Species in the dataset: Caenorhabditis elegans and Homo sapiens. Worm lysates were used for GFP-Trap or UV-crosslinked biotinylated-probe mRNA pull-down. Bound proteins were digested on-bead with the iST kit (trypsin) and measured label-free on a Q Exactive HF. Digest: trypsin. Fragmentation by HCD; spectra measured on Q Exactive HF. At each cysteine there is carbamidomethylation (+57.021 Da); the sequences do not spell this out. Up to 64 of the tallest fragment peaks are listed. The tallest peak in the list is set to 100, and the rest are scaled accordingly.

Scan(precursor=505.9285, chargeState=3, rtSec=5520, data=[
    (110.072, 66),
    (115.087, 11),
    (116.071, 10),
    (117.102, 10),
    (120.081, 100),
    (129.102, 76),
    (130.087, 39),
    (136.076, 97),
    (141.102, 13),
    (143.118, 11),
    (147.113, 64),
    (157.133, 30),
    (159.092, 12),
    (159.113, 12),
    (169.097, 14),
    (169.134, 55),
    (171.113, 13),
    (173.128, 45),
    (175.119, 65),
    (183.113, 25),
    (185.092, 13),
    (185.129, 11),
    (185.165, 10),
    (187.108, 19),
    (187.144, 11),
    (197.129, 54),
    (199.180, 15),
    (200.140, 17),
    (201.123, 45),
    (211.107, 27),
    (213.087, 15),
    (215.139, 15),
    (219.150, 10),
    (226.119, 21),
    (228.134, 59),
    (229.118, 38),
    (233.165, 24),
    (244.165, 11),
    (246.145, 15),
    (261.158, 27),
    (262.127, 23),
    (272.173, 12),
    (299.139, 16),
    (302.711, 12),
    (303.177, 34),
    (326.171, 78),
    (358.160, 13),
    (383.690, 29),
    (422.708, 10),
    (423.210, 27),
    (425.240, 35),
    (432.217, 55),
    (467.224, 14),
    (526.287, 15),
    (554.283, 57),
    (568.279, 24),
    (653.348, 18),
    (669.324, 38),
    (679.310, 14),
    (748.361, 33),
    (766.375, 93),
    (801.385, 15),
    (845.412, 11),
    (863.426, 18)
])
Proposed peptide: PVEVEVPPTTYER (high)
Modifications: none
Formula: C68H106N16O23
Calculated monoisotopic mass: 1514.7617 Da
Mass error: +1.3 ppm
Share of listed intensity explained: 49%
Protein match: Cytochrome oxidase c subunit VIb (cox-6b, Q9BL34)
Protein positions: 2-14
Taxon: Caenorhabditis elegans
Precursor neutral mass: 1514.764 Da
Residues the ladder does not order: P1-V2, Y11-E12
Peak annotations: imm(Y) 136.076, a2 169.134, y1 175.119, b2 197.129, internal-VE-CO 201.123, internal-VE-H2O 211.107, internal-VE 229.118, b3 326.171, internal-EVE 358.160, y6++ 383.690, y7-H2O++ 423.210, b4 425.240, y7++ 432.217, y3 467.224, a5 526.287, b5 554.283, y4 568.279, b6 653.348, y5 669.324, y6-H2O 748.361, y6 766.375, y7-H2O 845.412, y7 863.426